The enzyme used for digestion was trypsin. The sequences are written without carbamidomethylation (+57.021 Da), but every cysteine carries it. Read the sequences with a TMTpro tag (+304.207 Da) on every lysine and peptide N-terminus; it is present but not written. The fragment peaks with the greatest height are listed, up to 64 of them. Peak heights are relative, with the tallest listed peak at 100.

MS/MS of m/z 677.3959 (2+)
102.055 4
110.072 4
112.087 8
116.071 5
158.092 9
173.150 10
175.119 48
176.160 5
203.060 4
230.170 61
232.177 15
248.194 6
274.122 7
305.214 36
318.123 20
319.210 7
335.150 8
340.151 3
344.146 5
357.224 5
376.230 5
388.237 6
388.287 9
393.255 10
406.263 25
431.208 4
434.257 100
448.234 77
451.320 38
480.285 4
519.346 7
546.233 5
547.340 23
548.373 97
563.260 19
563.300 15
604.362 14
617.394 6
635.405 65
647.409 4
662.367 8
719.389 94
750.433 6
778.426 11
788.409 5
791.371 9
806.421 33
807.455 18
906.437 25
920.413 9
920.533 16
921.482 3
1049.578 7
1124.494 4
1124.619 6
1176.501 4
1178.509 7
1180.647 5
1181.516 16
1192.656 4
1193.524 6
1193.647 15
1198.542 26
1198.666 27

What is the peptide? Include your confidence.
#1 ELGDSPK [firm]

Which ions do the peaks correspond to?
b1 = 434.26, y2 = 548.37, b4 = 719.39, y3 = 635.41, y1 = 451.32, tag ion = 305.21, b5 = 806.42, a1 = 406.26, b2 = 547.34, y5 = 807.46, y6 = 920.53, b3 = 604.36, a5 = 778.43, a2 = 519.35, y4 = 750.43, y3-H2O = 617.39, b5-H2O = 788.41, immonium E = 102.06

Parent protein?
Interferon-induced 35 kDa protein (IFI35, P80217), residues 32 to 38.

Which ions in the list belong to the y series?
y1, y2, y3, y4, y5 and y6.

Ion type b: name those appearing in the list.
b1, b2, b3, b4 and b5.